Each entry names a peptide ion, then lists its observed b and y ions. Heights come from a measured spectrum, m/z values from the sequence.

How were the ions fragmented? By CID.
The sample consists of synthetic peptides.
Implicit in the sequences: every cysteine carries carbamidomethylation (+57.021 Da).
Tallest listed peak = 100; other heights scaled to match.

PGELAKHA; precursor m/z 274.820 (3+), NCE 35
peak 90.0550 10 = y1
peak 155.0815 7 = b2
peak 178.1080 1 = y3^2+
peak 213.6266 7 = y4^2+
peak 227.1139 39 = y2
peak 270.1686 20 = y5^2+
peak 284.1241 17 = b3
peak 334.6899 4 = y6^2+
peak 355.2088 15 = y3
peak 363.2007 100 = y7^2+
peak 367.2032 40 = b7^2+
peak 397.2082 10 = b4
peak 426.2459 4 = y4

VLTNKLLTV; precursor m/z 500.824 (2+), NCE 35
peak 213.1598 32 = b2
peak 219.1339 33 = y2
peak 314.2074 7 = b3
peak 332.2180 4 = y3
peak 344.2236 4 = y6^2+
peak 394.7475 9 = y7^2+
peak 428.2504 14 = b4
peak 442.2842 31 = b8^2+
peak 445.3021 4 = y4
peak 451.2895 10 = y8^2+
peak 556.3453 6 = b5
peak 573.3970 3 = y5
peak 669.4294 10 = b6
peak 687.4399 11 = y6
peak 782.5134 52 = b7
peak 788.4876 100 = y7
peak 883.5612 21 = b8
peak 901.5717 3 = y8

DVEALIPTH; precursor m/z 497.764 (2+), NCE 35
peak 156.0768 3 = y1
peak 215.1026 21 = b2
peak 257.1244 1 = y2
peak 326.1949 1 = y6^2+
peak 344.1452 18 = b3
peak 354.1772 100 = y3
peak 390.7162 22 = y7^2+
peak 415.1823 40 = b4
peak 467.2613 90 = y4
peak 528.2664 75 = b5
peak 580.3453 55 = y5
peak 641.3505 87 = b6
peak 651.3824 35 = y6
peak 780.4250 45 = y7

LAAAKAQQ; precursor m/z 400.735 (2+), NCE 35
peak 185.1284 41 = b2
peak 228.1525 8 = b5^2+
peak 256.1656 39 = b3
peak 263.6710 5 = b6^2+
peak 273.1557 8 = y5^2+
peak 308.6743 42 = y6^2+
peak 327.2027 27 = b4
peak 344.1928 100 = y7^2+
peak 346.1721 2 = y3
peak 455.2976 2 = b5
peak 474.2671 5 = y4
peak 526.3348 3 = b6
peak 545.3042 53 = y5
peak 616.3413 23 = y6
peak 654.3933 6 = b7
peak 687.3784 10 = y7

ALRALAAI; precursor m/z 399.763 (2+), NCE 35
peak 132.1019 25 = y1
peak 185.1284 5 = b2
peak 203.1390 19 = y2
peak 274.1761 13 = y3
peak 298.6976 2 = b6^2+
peak 334.2161 29 = b7^2+
peak 341.2296 6 = b3
peak 364.2449 2 = y7^2+
peak 387.2602 2 = y4
peak 412.2667 1 = b4
peak 458.2973 3 = y5
peak 525.3508 22 = b5
peak 596.3879 34 = b6
peak 614.3984 7 = y6
peak 667.4250 100 = b7

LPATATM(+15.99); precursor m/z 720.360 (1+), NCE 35
peak 211.1441 6 = b2
peak 267.1009 33 = y2
peak 282.1812 15 = b3
peak 338.1380 11 = y3
peak 383.2289 42 = b4
peak 439.1857 38 = y4
peak 454.2660 100 = b5
peak 510.2228 22 = y5
peak 555.3137 94 = b6
peak 607.2756 60 = y6

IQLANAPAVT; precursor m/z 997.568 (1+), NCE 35
peak 387.2238 4 = y4
peak 458.2609 4 = y5
peak 540.3140 3 = b5
peak 572.3038 4 = y6
peak 611.3511 30 = b6
peak 643.3409 3 = y7
peak 708.4039 4 = b7
peak 756.4250 8 = y8
peak 779.4410 9 = b8
peak 878.5094 100 = b9

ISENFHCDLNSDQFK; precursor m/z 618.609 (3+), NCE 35
peak 201.1234 3 = b2
peak 422.2398 2 = y3
peak 444.2089 1 = b4
peak 502.2005 4 = b8^2+
peak 537.2667 2 = y4
peak 558.7426 4 = b9^2+
peak 563.7453 1 = y9^2+
peak 624.2988 3 = y5
peak 632.2748 5 = y10^2+
peak 705.8090 6 = y11^2+
peak 716.7935 2 = b12^2+
peak 738.3417 12 = y6
peak 762.8304 15 = y12^2+
peak 827.3517 69 = y13^2+
peak 851.4258 3 = y7
peak 854.3570 1 = b14^2+
peak 870.8677 100 = y14^2+
peak 1003.3938 3 = b8
peak 1116.4779 1 = b9
peak 1126.4834 1 = y9

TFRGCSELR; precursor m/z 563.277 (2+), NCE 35
peak 175.1190 6 = y1
peak 249.1234 2 = b2
peak 288.2030 72 = y2
peak 405.2245 5 = b3
peak 417.2456 1 = y3
peak 419.6793 1 = b7^2+
peak 439.2191 3 = y7^2+
peak 462.2459 3 = b4
peak 504.2776 6 = y4
peak 512.7533 2 = y8^2+
peak 622.2766 2 = b5
peak 664.3083 3 = y5
peak 709.3086 4 = b6
peak 721.3298 22 = y6
peak 838.3512 100 = b7
peak 951.4353 14 = b8

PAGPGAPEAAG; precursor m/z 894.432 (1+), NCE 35
peak 380.1928 4 = b5
peak 444.2089 42 = y5
peak 451.2299 83 = b6
peak 515.2460 3 = y6
peak 548.2827 3 = b7
peak 572.2675 1 = y7
peak 669.3203 59 = y8
peak 677.3253 27 = b8
peak 726.3417 100 = y9
peak 748.3624 47 = b9
peak 797.3788 6 = y10
peak 819.3995 95 = b10

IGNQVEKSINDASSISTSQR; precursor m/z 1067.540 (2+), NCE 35
peak 390.2096 3 = y3
peak 413.2143 5 = b4
peak 491.2572 5 = y4
peak 512.2827 5 = b5
peak 542.2933 1 = b10^2+
peak 578.2892 27 = y5
peak 639.8179 2 = y12^2+
peak 641.3253 8 = b6
peak 691.3734 11 = y6
peak 722.3574 4 = b14^2+
peak 747.3813 3 = y14^2+
peak 769.4203 11 = b7
peak 778.4053 21 = y7
peak 778.8994 5 = b15^2+
peak 811.9026 4 = y15^2+
peak 822.4154 2 = b16^2+
peak 856.4523 10 = b8
peak 861.4368 9 = y16^2+
peak 865.4374 16 = y8
peak 872.9392 2 = b17^2+
peak 916.4553 9 = b18^2+
peak 925.4661 5 = y17^2+
peak 936.4745 98 = y9
peak 969.5364 12 = b9
peak 982.4876 19 = y18^2+
peak 1010.9984 5 = y19^2+
peak 1051.5015 24 = y10
peak 1083.5793 7 = b10
peak 1165.5443 46 = y11
peak 1198.6062 59 = b11
peak 1269.6433 8 = b12
peak 1278.6284 33 = y12
peak 1356.6754 4 = b13
peak 1365.6605 100 = y13
peak 1443.7074 4 = b14
peak 1493.7554 40 = y14
peak 1556.7915 15 = b15
peak 1622.7980 30 = y15
peak 1643.8235 3 = b16
peak 1721.8665 6 = y16
peak 1744.8712 3 = b17
peak 1959.9618 2 = b19

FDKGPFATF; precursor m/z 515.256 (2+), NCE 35
peak 166.0863 53 = y1
peak 263.1026 27 = b2
peak 267.1339 56 = y2
peak 273.1396 2 = b5^2+
peak 338.1711 12 = y3
peak 346.6738 2 = b6^2+
peak 382.1923 5 = b7^2+
peak 384.2080 24 = y7^2+
peak 391.1976 9 = b3
peak 432.7162 100 = b8^2+
peak 441.7214 10 = y8^2+
peak 448.2191 6 = b4
peak 485.2395 8 = y4
peak 545.2719 5 = b5
peak 582.2922 9 = y5
peak 639.3137 20 = y6
peak 692.3402 42 = b6
peak 763.3774 80 = b7
peak 767.4086 56 = y7
peak 864.4250 96 = b8
peak 882.4356 9 = y8

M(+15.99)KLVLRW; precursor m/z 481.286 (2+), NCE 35
peak 205.0972 9 = y1
peak 244.6487 1 = b4^2+
peak 276.1376 30 = b2
peak 301.1907 8 = b5^2+
peak 343.7210 2 = y5^2+
peak 361.1983 17 = y2
peak 379.2413 33 = b6^2+
peak 389.2217 41 = b3
peak 407.7685 8 = y6^2+
peak 474.2823 35 = y3
peak 488.2901 6 = b4
peak 573.3508 82 = y4
peak 601.3742 5 = b5
peak 686.4348 100 = y5
peak 757.4753 6 = b6
peak 814.5298 3 = y6

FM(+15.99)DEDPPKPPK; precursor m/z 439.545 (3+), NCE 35
peak 283.6867 1 = y5^2+
peak 295.1111 6 = b2
peak 332.2130 100 = y6^2+
peak 341.2183 3 = y3
peak 389.7265 3 = y7^2+
peak 410.1380 3 = b3
peak 511.7613 22 = y9^2+
peak 537.2341 1 = b9^2+
peak 539.1806 2 = b4
peak 566.3661 5 = y5
peak 585.2790 8 = y10^2+
peak 585.7604 1 = b10^2+
peak 654.2076 44 = b5
peak 663.4188 4 = y6